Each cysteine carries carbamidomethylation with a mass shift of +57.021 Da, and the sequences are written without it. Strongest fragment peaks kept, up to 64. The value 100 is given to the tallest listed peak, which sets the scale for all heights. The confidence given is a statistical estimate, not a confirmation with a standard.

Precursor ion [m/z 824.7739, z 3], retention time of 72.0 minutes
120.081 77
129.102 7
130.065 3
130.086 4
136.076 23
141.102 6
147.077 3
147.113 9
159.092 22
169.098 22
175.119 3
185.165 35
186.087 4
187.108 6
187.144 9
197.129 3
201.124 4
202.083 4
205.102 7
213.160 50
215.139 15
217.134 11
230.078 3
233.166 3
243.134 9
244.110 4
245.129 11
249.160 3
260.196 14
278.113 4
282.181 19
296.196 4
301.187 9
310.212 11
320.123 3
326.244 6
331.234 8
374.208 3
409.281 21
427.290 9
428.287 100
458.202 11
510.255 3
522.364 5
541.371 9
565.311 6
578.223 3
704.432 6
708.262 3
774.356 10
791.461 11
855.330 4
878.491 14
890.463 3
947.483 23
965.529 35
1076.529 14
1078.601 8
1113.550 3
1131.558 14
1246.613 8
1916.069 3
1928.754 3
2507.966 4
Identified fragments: 428.29 (y4+), 120.08 (imm F), 213.16 (b2+), 965.53 (y9+), 185.17 (a2+), 136.08 (imm Y), 169.10 (internal-PA), 409.28 (b4-H2O+), 282.18 (internal-LPA), 215.14 (internal-LT), 260.20 (y2+), 878.49 (y8+), 791.46 (y7+), 427.29 (b4+), 541.37 (y5+), 147.11 (y1+), 187.14 (internal-LT-CO), 331.23 (y3+), 1078.60 (y10+), 129.10 (y1-H2O+), 141.10 (internal-PA-CO), 326.24 (b3+), 704.43 (y6+), 522.36 (b5-H2O+), 278.11 (internal-YN), 201.12 (internal-LS), 130.09 (y1-NH3+), 202.08 (internal-NS), 197.13 (internal-LT-H2O), 230.08 (internal-ND), 374.21 (internal-YLP)
Potential peptides: {"VLLTIYNSNDNFLSSSYLPALK": "almost certain"}
Modified residues: none | Chemical formula: C114H178N26O35 | Calculated monoisotopic mass: 2471.2948 Da | Precursor mass error: +2.1 ppm | Intensity explained: 70% | Neutral mass: 2471.300 Da | Residues whose order the peaks leave open: V1-L2, I5-F12

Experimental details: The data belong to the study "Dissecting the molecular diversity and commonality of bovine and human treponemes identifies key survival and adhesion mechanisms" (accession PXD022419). The sample: organism: Treponema pedis; material: cell pellet. The digesting enzyme was trypsin. Tandem mass spectra were obtained on Q Exactive.